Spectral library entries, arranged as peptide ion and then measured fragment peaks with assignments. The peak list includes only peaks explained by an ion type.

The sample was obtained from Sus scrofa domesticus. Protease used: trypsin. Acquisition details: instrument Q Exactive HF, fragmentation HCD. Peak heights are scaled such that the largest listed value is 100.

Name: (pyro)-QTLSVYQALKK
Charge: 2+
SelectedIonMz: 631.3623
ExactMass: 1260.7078
mz_array: [129.102, 130.086, 136.076, 147.113, 275.208, 308.159, 388.292, 395.193, 413.201, 459.330, 494.261, 516.314, 750.448, 849.520, 936.555]
intensity_array: [96, 27, 51, 46, 24, 26, 17, 53, 27, 27, 23, 16, 100, 22, 31]
ion: ["y1-H2O", "y1-NH3", "Imm-Y", "y1", "y2", "b3-H2O", "y3", "b4-H2O", "b4", "y4", "b5-H2O", "y9-H2O++", "y6", "y7", "y8"]
Est. probability: 0.99